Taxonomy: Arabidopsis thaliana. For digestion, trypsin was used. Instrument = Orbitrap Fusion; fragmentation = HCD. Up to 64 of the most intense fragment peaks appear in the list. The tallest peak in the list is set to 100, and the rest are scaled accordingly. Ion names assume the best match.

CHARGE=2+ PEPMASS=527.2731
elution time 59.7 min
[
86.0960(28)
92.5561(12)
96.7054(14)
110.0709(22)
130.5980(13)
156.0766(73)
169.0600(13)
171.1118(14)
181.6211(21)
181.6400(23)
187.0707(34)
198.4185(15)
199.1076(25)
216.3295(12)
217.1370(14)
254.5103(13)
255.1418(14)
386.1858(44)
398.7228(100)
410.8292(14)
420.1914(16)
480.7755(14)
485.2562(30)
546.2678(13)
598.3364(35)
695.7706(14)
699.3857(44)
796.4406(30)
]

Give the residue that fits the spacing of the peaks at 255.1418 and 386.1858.
The match is methionine (M): gap 131.0440, residue mass 131.0405.

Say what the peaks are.
y1 156.0766
y2 255.1418
y3 386.1858
y4 485.2562
y5 598.3364
y6 699.3857
y7 796.4406
y7^2 398.7228
b2 187.0707
b2-H2O 169.0600
int. PT-CO 171.1118
int. PT 199.1076
imm L/I 86.0960
imm H 110.0709

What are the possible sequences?
EGAPTLVMVH (confidence 99%)